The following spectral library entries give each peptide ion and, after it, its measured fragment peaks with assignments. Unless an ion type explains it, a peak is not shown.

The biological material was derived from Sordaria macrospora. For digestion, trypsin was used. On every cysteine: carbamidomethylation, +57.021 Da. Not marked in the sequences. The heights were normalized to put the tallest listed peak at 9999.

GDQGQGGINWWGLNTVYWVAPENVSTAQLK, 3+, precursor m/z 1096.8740
> 227.10  182 PE internal
> 258.16  381 WV-CO internal
> 286.15  189 WV internal
> 341.15  189 PEN internal
> 388.25  209 y3
> 440.21  374 PENV internal
> 449.21  483 VYW internal
> 459.29  337 y4
> 471.23  151 GINW internal
> 486.19  495 b5
> 560.34  365 y5
> 647.37  1432 y6
> 695.31  291 b8-H2O
> 713.33  545 b8
> 746.44  267 y7
> 827.37  480 b9
> 860.48  655 y8
> 989.51  175 y9
> 996.41  363 b10-NH3
> 1013.43  521 b10
> 1069.55  159 y10-NH3
> 1086.58  9999 y10
> 1140.58  168 y11-NH3
> 1157.61  5854 y11
> 1182.51  434 b11-NH3
> 1199.52  251 b11
> 1256.69  2206 y12
> 1442.75  481 y13
> 1566.69  426 b15-H2O
> 1567.70  503 b15-NH3
> 1605.82  372 y14
> 1606.83  585 y14 isotope
> 1666.74  181 b16-NH3
> 1683.76  160 b16
> 1684.78  243 b16 isotope
Conf.: 99%

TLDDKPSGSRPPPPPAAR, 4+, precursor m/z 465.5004
> 175.12  516 y1
> 187.14  4433 a2
> 215.14  671 b2
> 244.13  300 DK internal
> 317.19  153 y3
> 414.25  1708 y4
> 485.25  623 PSGSR internal
> 511.30  621 y5
> 551.81  107 y11++
> 608.35  183 y6
> 634.85  206 y13-H2O++
> 635.35  297 y13-H2O++ isotope
> 705.41  133 y7
> 802.46  1171 y8
> 1057.53  290 b10
> 1154.58  1315 b11
> 1189.65  1058 y12
> 1286.70  9999 y13
> 1414.79  401 y14
> 1644.84  688 y16
> 1757.92  204 y17
Conf.: 99%

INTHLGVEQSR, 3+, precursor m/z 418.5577
> 102.06  451 immonium E
> 110.07  2536 immonium H
> 158.09  229 y1-NH3
> 175.12  1406 y1
> 201.12  1446 VE-CO internal
> 221.10  276 TH-H2O internal
> 223.16  614 HL-CO internal
> 228.13  200 b2
> 229.12  231 VE internal
> 239.11  1506 TH internal
> 245.12  199 y2-NH3
> 251.15  946 HL internal
> 262.15  917 y2
> 335.15  802 NTH-H2O internal
> 352.20  525 THL internal
> 353.16  2214 NTH internal
> 373.18  522 y3-NH3
> 390.21  1960 y3
> 438.24  494 a4
> 449.21  402 b4-NH3
> 463.24  2893 y8++
> 466.24  1078 b4
> 501.24  626 y4-H2O
> 513.77  666 y9++
> 519.25  2474 y4
> 562.28  547 y10-NH3++
> 570.79  1976 y10++
> 618.32  1471 y5
> 636.35  201 b6
> 658.32  399 y6-NH3
> 675.34  9999 y6
> 770.42  217 y7-H2O
> 771.40  220 y7-NH3
> 788.43  7275 y7
> 925.49  927 y8
Conf.: 99%

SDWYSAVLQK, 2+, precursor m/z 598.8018
> 84.08  271 immonium K-NH3
> 86.10  315 immonium L/I
> 101.07  111 immonium Q
> 129.10  336 y1-H2O
> 136.08  466 immonium Y
> 147.11  801 y1
> 159.09  9999 immonium W
> 175.07  908 a2
> 203.07  1135 b2
> 242.15  664 LQ internal
> 257.16  569 y2-H2O
> 258.14  1711 y2-NH3
> 274.12  151 DW-CO internal
> 275.17  1172 y2
> 302.11  419 DW internal
> 322.15  1306 WY-CO internal
> 341.22  126 VLQ internal
> 350.15  285 WY internal
> 371.14  669 b3-H2O
> 371.23  576 y3-NH3
> 388.25  2252 y3
> 389.15  1559 b3
> 421.21  393 YSAV internal
> 487.32  862 y4
> 489.26  716 y8-NH3++
> 558.36  1119 y5
> 645.39  5629 y6
> 692.27  132 b6-H2O
> 790.44  186 y7-H2O
> 791.42  163 y7-NH3
> 808.46  4902 y7
> 994.53  950 y8
Conf.: 99%

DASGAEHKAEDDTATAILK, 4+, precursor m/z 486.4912
> 145.06  908 SG internal
> 145.10  1057 TA-CO internal
> 147.11  2690 y1
> 157.13  533 AI-CO internal
> 159.08  9999 a2
> 173.09  1814 TA internal
> 185.13  608 AI internal
> 187.07  3689 b2
> 201.09  455 AE internal
> 216.10  572 ASG internal
> 242.19  491 y2-H2O
> 260.20  4282 y2
> 266.16  329 HK internal
> 274.11  338 b3
> 286.18  1767 TAI internal
> 357.22  493 ATAI internal
> 373.28  2073 y3
> 444.32  3088 y4
> 545.37  6894 y5
> 556.24  361 b11++
> 586.30  774 y17+++
> 598.39  724 y6-H2O
> 613.75  635 b12++
> 616.40  3354 y6
> 655.26  644 b13-H2O++
> 664.28  595 b13++
> 706.87  365 y13++
> 717.45  831 y7
> 832.47  359 y8
> 947.50  328 y9
> 1147.58  384 y11
Conf.: 98%

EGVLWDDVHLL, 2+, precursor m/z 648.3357
> 102.05  278 a1
> 110.07  2407 immonium H
> 132.10  200 y1
> 159.09  2893 immonium W
> 169.06  2236 b2-H2O
> 187.07  8749 b2
> 223.16  362 HL-CO internal
> 227.18  212 y2-H2O
> 237.13  1672 VH internal
> 245.19  382 y2
> 251.15  3076 HL internal
> 258.14  2372 a3
> 268.13  2463 b3-H2O
> 272.18  1018 LW-CO internal
> 286.14  7026 b3
> 300.17  1379 LW internal
> 350.22  1333 VHL internal
> 352.16  1117 DVH internal
> 371.23  531 a4
> 381.21  1104 b4-H2O
> 382.24  7172 y3
> 399.22  478 b4
> 417.14  399 WDD internal
> 449.22  363 y7++
> 465.24  320 DVHL internal
> 467.19  3794 DDVH internal
> 481.31  1994 y4
> 530.22  422 LWDD internal
> 567.29  1158 b5-H2O
> 596.34  1544 y5
> 693.35  920 y6-H2O
> 711.37  5712 y6
> 879.44  2903 y7-H2O
> 897.45  9999 y7
> 1010.52  3647 y8
Conf.: 99%